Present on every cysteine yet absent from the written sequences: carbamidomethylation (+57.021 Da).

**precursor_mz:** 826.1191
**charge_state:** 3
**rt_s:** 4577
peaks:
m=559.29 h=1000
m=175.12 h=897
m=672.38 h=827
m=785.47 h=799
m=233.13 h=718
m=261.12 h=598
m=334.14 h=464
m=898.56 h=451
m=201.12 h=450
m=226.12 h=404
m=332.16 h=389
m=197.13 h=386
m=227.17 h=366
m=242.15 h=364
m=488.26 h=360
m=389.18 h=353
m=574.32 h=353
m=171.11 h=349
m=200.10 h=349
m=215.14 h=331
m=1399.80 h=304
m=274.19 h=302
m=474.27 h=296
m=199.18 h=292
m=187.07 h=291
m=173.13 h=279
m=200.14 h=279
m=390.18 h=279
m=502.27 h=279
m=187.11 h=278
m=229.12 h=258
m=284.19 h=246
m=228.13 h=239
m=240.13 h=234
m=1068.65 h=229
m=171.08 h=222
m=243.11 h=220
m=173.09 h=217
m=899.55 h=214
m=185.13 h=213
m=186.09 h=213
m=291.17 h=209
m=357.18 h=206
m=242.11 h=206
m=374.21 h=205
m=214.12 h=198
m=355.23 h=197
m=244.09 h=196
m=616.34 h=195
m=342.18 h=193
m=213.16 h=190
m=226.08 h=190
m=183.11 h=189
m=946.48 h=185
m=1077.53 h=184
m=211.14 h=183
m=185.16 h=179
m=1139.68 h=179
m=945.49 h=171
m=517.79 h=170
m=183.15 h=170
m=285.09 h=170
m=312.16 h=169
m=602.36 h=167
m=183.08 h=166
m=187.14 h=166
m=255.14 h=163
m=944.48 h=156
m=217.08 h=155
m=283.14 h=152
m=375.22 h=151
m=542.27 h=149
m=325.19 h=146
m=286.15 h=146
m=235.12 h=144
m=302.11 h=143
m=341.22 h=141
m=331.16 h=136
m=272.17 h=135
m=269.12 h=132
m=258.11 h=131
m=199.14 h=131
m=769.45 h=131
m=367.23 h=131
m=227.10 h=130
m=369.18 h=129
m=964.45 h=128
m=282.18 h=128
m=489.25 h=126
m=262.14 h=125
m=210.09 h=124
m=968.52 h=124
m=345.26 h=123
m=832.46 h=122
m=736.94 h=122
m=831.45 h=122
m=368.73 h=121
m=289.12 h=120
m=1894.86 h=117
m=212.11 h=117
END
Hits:
1. DAFFNQVAALPYAGLLLLANAQR, very high, 99%
Modified residues: none | Formula: C115H178N30O31 | Precursor mass error: +3.2 ppm | Intensity explained: 36% | Backbone bonds with an ion: 13 of 22 | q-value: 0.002
Matched peaks:
ion	m/z
y1	175.12
y3	374.21
y4	488.26
y5	559.29
y6	672.38
y7	785.47
y8	898.56
y10	1068.65
y11	1139.68
y13	1399.80
b2	187.07
b3	334.14
b9	964.45
b10	1077.53
y2-NH3	286.15
y5-NH3	542.27
int VAA	242.15
int GLL	284.19
int PYA	332.16
int NQV	342.18
int VAAL	355.23
int PYAG	389.18
int FNQ	390.18
int PYAGL	502.27

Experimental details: Proteins were digested with trypsin. Fragmentation was carried out by HCD.